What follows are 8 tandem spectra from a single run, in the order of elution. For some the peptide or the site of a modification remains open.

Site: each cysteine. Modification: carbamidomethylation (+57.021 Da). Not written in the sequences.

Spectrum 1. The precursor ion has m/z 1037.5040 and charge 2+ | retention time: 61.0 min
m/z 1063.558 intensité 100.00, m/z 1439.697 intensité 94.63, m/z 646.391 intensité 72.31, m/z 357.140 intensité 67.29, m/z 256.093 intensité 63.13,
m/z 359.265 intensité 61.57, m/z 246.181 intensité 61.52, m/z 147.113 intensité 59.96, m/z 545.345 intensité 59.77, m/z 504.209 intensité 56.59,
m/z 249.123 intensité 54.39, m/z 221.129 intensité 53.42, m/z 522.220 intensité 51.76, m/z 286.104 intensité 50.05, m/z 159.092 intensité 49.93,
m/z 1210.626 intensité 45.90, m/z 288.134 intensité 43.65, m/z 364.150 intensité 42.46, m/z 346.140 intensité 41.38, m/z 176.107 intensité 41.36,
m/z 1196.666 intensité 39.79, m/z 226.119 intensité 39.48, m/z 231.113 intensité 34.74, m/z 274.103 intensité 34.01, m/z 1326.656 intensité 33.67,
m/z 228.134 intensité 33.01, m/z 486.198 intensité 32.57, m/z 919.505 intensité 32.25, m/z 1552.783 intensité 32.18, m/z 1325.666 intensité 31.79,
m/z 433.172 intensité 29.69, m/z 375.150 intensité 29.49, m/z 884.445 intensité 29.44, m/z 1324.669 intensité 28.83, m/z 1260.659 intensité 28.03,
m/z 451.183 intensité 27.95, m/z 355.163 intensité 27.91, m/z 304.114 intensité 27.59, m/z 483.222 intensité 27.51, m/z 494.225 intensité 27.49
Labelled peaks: 147.113 [y1], 246.181 [y2], 359.265 [y3], 545.345 [y4], 646.391 [y5], 919.505 [y7], 1063.558 [y9], 1210.626 [y10], 1324.669 [y11], 1439.697 [y12], 1552.783 [y13], 249.123 [b2], 364.150 [b3], 451.183 [b4], 522.220 [b5], 231.113 [b2-H2O], 346.140 [b3-H2O], 433.172 [b4-H2O], 504.209 [b5-H2O], 221.129 [a2], 494.225 [a5], 256.093 [DSA-H2O internal], 274.103 [DSA internal], 286.104 [TDS-H2O internal], 288.134 [WT internal], 304.114 [TDS internal], 375.150 [TDSA internal], 159.092 [immonium W], 1325.666 [y11 iso1]
Leading candidate: FTDSAIN(+0.98)NFGSSWTWLVK (confidence 70%); alternatively FTDSAINN(+0.98)FGSSWTWLVK (confidence 30%)
Same sequence; the site is what is uncertain.
Neutral mass: 2072.993 Da

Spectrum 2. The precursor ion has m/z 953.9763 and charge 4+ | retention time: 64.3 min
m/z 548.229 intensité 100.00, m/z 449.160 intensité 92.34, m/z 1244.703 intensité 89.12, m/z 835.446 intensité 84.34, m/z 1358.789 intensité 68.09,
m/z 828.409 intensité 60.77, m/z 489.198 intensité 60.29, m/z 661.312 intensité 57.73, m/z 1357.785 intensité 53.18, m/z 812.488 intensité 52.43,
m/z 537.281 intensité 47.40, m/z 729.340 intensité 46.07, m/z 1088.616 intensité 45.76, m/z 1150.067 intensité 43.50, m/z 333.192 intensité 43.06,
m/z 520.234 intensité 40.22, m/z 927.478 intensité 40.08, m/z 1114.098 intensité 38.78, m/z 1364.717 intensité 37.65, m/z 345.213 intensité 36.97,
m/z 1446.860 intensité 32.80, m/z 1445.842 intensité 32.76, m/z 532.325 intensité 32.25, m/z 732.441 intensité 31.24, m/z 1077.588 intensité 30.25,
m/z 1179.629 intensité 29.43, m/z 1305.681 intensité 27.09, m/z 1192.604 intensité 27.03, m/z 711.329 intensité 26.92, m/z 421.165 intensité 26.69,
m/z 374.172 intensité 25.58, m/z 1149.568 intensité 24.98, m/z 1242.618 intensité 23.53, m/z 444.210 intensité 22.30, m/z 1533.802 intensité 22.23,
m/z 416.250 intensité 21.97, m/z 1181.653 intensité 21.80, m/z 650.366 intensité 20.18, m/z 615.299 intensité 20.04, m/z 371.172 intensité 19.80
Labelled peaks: 333.192 [y2], 537.281 [y4], 650.366 [y5], 835.446 [y7], 1192.604 [y10], 1305.681 [y11], 1533.802 [y13], 1149.568 [y20++], 1242.618 [y22++], 444.210 [b4], 729.340 [b7], 828.409 [b8], 927.478 [b9], 615.299 [b13++], 711.329 [b7-H2O], 1150.067 [y20++ iso1]
Leading candidate: ADKEADVVVTSGGVSVGEADYTKDILDELGQIGFWK at M+1 (confidence 90%)
Modifications: none
Elemental formula: C169H263N41O59
Neutral mass: 3811.876 Da (M+1 peak)

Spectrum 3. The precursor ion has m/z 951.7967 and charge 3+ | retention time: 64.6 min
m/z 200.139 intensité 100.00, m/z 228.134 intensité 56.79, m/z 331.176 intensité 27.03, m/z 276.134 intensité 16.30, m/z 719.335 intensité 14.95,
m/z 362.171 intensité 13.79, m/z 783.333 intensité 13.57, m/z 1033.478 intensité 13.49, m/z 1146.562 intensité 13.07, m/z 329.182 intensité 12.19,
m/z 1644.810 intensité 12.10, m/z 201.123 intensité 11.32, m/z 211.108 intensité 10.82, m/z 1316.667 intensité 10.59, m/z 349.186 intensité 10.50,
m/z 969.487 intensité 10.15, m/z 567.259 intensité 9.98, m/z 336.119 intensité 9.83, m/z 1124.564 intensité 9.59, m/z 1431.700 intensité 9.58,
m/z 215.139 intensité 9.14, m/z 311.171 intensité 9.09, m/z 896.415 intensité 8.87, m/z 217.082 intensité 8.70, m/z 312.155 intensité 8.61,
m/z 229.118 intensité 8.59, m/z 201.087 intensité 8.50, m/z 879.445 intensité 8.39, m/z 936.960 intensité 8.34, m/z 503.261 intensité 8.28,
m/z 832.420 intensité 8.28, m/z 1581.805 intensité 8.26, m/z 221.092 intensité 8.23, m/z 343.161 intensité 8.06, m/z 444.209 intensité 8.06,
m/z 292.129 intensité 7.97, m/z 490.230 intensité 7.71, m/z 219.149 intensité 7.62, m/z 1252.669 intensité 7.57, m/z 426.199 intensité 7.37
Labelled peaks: 349.186 [y2], 567.259 [y4], 783.333 [y6], 896.415 [y7], 1033.478 [y8], 1146.562 [y9], 1316.667 [y11], 1431.700 [y12], 1644.810 [y15], 879.445 [y16++], 936.960 [y17++], 228.134 [b2], 329.182 [b3], 444.209 [b4], 331.176 [y2-H2O], 503.261 [y4-CH4SO], 719.335 [y6-CH4SO], 832.420 [y7-CH4SO], 1252.669 [y11-CH4SO], 211.108 [b2-NH3], 311.171 [b3-H2O], 312.155 [b3-NH3], 426.199 [b4-H2O], 200.139 [a2], 201.123 [DL-CO internal], 215.139 [LT internal], 217.082 [TD internal], 221.092 [YG internal], 229.118 [DL internal], 276.134 [GAF internal], 292.129 [YGA internal], 336.119 [DYG internal], 343.161 [DLGG internal], 362.171 [FVD internal]
Leading candidate: NLTDYGAFVDLGGVDGLLHITDM(+15.99)AW(+15.99)K (confidence 75%); alternatively something unlisted (confidence 25%)
Neutral mass: 2852.368 Da

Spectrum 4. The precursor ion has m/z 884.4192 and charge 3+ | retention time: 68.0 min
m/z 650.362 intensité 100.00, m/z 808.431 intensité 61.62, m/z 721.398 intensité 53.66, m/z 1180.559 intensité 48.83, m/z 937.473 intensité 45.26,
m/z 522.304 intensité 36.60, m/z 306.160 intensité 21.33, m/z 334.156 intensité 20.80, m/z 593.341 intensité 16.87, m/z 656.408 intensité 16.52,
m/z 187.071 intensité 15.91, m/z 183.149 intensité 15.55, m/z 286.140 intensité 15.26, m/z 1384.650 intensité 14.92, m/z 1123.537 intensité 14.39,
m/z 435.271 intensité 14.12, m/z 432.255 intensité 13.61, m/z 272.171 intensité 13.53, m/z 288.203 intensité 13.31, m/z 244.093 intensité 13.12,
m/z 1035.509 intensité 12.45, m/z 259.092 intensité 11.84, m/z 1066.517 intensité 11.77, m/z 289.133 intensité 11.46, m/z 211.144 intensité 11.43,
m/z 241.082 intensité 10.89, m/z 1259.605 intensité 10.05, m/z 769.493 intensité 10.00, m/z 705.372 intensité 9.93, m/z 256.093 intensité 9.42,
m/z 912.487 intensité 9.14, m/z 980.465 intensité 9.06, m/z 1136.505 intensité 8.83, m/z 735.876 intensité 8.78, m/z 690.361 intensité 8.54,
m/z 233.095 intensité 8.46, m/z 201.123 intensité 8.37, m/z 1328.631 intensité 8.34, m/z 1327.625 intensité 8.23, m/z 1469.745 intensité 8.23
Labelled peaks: 288.203 [y2], 435.271 [y3], 522.304 [y4], 593.341 [y5], 650.362 [y6], 721.398 [y7], 808.431 [y8], 937.473 [y9], 1066.517 [y10], 1123.537 [y11], 1180.559 [y12], 1327.625 [y13], 1384.650 [y14], 334.156 [b2], 1136.505 [b10-H2O], 306.160 [a2], 187.071 [GE internal], 241.082 [EE-H2O internal], 244.093 [GGE internal], 259.092 [EE internal], 286.140 [DGL internal], 1328.631 [y13 iso1]
Leading candidate: WFVDGLYN(+0.98)GTLGFGGEESAGASFLR (confidence 90%)
Modifications: deamidation on N8
Elemental formula: C122H171N29O38
Neutral mass: 2650.236 Da

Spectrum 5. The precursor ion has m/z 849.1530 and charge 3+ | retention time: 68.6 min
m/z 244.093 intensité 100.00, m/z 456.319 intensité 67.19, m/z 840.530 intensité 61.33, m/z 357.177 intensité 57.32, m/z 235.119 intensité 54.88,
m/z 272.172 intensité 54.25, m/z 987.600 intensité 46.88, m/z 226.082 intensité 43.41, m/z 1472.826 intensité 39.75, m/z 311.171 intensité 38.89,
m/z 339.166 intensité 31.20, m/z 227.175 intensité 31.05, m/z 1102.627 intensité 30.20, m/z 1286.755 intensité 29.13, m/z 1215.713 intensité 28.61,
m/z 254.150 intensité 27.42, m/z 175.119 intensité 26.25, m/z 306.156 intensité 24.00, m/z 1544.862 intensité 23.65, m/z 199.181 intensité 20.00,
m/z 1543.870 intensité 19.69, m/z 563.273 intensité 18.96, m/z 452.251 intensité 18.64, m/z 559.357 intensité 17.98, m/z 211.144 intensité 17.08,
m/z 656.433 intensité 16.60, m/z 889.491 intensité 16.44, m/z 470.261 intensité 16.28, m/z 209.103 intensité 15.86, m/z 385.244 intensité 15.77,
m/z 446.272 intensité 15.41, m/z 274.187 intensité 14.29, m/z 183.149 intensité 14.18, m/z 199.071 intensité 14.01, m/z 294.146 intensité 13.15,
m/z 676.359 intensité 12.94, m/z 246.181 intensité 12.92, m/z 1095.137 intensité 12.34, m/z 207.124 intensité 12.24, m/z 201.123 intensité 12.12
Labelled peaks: 175.119 [y1], 446.272 [y4], 559.357 [y5], 840.530 [y8], 987.600 [y9], 1102.627 [y10], 1215.713 [y11], 1286.755 [y12], 1472.826 [y13], 1543.870 [y14], 889.491 [y16++], 244.093 [b2], 357.177 [b3], 470.261 [b4], 226.082 [b2-H2O], 339.166 [b3-H2O], 452.251 [b4-H2O], 199.181 [II-CO internal], 207.124 [PH-CO internal], 209.103 [HA internal], 227.175 [II internal], 235.119 [PH internal], 306.156 [APH internal], 385.244 [LLAS internal], 563.273 [PHAWA internal], 676.359 [PHAWAI internal], 1544.862 [y14 iso1]
Leading candidate: ENIIILAPHAWAIDFPAILLASR at M+1 (confidence 99%)
Modifications: none
Elemental formula: C121H190N30O30
Neutral mass: 2544.437 Da (M+1 peak)

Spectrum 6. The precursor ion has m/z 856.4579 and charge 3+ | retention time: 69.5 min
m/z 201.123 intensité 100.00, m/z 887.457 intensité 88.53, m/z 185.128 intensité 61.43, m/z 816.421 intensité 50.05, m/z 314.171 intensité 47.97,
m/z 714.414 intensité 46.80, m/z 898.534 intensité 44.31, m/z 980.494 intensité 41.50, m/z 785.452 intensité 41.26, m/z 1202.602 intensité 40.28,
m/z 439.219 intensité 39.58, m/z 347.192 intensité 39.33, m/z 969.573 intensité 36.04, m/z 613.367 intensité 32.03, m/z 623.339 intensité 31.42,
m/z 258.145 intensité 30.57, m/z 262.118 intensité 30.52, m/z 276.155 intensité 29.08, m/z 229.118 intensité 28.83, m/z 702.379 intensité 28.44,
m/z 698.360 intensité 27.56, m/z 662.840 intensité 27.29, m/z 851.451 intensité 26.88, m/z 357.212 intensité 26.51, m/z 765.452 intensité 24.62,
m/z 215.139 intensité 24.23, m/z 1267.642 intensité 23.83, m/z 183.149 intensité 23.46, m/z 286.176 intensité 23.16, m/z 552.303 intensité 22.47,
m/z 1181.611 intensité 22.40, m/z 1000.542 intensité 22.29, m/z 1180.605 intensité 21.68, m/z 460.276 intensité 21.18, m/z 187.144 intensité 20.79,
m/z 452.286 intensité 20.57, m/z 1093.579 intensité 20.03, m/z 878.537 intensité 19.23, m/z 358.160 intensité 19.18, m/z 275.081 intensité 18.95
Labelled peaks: 276.155 [y2], 347.192 [y3], 460.276 [y4], 702.379 [y7], 816.421 [y8], 887.457 [y9], 1000.542 [y10], 1202.602 [y12], 185.128 [b2], 314.171 [b3], 765.452 [b8], 878.537 [b9], 258.145 [y2-H2O], 286.176 [a3]
Leading candidate: LAELGPIALVNCLSDIANGNALAEK at M+1 (confidence 98%)
Modifications: only the fixed ones
Elemental formula: C111H188N30O37S
Neutral mass: 2566.352 Da (M+1 peak)

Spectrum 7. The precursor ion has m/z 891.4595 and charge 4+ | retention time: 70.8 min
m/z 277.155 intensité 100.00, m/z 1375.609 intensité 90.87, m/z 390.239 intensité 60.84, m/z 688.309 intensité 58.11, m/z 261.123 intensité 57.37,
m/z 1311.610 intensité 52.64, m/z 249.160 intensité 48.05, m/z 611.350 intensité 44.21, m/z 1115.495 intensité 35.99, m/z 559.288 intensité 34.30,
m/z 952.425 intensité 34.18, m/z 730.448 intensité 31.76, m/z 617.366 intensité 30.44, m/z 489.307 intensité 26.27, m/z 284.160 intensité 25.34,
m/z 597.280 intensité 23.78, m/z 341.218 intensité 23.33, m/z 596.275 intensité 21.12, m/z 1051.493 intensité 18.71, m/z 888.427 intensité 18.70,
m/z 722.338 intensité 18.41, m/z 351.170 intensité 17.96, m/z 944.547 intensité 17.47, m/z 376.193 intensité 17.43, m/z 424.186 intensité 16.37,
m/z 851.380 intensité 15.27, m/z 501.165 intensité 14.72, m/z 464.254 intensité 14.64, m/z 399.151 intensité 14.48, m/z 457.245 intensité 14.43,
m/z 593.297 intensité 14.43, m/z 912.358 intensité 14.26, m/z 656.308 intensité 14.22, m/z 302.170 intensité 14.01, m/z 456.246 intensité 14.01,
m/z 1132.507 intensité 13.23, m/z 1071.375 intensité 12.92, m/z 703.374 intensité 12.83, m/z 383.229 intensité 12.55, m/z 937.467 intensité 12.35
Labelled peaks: 351.170 [y3], 464.254 [y4], 593.297 [y5], 722.338 [y6], 851.380 [y7], 952.425 [y8], 1115.495 [y9], 1375.609 [y11], 688.309 [y11++], 888.427 [y15++], 277.155 [b2], 390.239 [b3], 489.307 [b4], 617.366 [b5], 730.448 [b6], 944.547 [b8], 1051.493 [y9-CH4SO], 1311.610 [y11-CH4SO], 656.308 [y11-CH4SO++], 249.160 [a2], 261.123 [PY internal], 284.160 [TVT-H2O internal], 302.170 [TVT internal], 341.218 [IVQ internal], 424.186 [PYY internal], 456.246 [VQID internal]
Leading candidate: LYIVQIDVGEQSLQTVTSLVPYYTEEELM(+15.99)GK at M+1 (confidence 95%)
Modifications: oxidation on M29
Elemental formula: C160H253N35O54S
Neutral mass: 3561.809 Da (M+1 peak)

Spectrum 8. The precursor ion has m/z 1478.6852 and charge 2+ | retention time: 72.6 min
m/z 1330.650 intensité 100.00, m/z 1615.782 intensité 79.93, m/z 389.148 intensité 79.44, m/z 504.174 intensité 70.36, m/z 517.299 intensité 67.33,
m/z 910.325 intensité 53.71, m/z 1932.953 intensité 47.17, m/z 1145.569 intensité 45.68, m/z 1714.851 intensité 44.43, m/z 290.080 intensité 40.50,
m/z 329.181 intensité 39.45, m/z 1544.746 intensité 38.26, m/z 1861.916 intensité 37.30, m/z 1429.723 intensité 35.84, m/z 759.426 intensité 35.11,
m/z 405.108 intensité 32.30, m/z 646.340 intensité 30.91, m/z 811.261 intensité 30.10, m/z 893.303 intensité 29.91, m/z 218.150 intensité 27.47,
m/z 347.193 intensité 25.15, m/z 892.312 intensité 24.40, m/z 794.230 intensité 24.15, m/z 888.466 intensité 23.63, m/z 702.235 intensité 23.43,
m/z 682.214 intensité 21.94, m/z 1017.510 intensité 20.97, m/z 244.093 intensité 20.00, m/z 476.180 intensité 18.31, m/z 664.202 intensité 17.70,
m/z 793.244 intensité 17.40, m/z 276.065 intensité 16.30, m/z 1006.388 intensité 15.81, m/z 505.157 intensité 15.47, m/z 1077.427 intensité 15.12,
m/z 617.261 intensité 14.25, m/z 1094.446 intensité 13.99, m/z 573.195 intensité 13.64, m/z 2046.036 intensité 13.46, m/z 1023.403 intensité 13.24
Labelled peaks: 218.150 [y2], 347.193 [y3], 517.299 [y5], 646.340 [y6], 759.426 [y7], 888.466 [y8], 1017.510 [y9], 1145.569 [y11], 1330.650 [y13], 1429.723 [y14], 1544.746 [y15], 1615.782 [y16], 1714.851 [y17], 1861.916 [y18], 1932.953 [y19], 2046.036 [y20], 244.093 [b2], 682.214 [b5], 811.261 [b6], 910.325 [b7], 1023.403 [b8], 1094.446 [b9], 329.181 [y3-H2O], 389.148 [b3-H2O], 504.174 [b4-H2O], 505.157 [b4-NH3], 664.202 [b5-H2O], 793.244 [b6-H2O], 794.230 [b6-NH3], 892.312 [b7-H2O], 893.303 [b7-NH3], 1006.388 [b8-NH3], 1077.427 [b9-NH3], 276.065 [DC internal], 290.080 [CE internal], 405.108 [DCE internal]
Leading candidate: ENYDCEVIAFVADVGQGAEELEGIEAK at M+1 (confidence 99%)
Modifications: only the fixed ones
Elemental formula: C127H195N31O48S
Neutral mass: 2955.356 Da (M+1 peak)

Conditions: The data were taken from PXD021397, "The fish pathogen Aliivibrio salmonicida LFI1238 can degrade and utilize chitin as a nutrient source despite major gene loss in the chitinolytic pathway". Sample origin: Aliivibrio salmonicida LFI1238. The sample: strain: LFI1238; medium: minimal medium with 1% beta-chitin as sole carbon source; time: mid-exponential phase. Peptides were produced with trypsin as the protease. Recorded with HCD fragmentation (instrument: Q Exactive).